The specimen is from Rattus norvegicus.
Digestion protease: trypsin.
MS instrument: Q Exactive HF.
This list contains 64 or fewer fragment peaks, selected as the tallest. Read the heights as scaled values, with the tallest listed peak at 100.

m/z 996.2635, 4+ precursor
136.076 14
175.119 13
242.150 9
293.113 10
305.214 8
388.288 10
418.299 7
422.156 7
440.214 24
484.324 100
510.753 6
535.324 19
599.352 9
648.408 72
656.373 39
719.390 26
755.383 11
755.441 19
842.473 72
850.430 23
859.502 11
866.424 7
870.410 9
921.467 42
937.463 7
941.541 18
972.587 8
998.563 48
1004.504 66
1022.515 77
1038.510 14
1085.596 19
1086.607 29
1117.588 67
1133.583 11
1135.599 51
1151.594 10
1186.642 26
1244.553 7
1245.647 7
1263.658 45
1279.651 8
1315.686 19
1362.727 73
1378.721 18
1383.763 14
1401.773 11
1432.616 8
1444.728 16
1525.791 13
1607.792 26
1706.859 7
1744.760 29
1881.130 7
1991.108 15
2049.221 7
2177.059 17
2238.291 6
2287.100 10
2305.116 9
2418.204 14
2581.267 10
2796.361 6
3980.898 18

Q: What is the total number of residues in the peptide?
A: Peptide length = 31 residues.

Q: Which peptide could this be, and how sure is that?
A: (tmtpro)-MVIPGGIDVNTYLQK(tmtpro)PSQGMTSADDFFQGTR
Certainty: very strong, 99%

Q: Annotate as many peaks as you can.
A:
y1: 175.119
y6: 755.383
y7: 870.410
y11: 1244.553
y13: 1432.616
y16: 1744.760
y17: 2177.059
y18: 2305.116
y19: 2418.204
y20: 2581.267
y22: 2796.361
b2: 535.324
b3: 648.408
b6: 859.502
b7: 972.587
b11: 1401.773
b15: 2238.291
y18-H2O: 2287.100
b11-H2O: 1383.763
internal-PGGID: 440.214
imm. Y: 136.076
intact tag: 305.214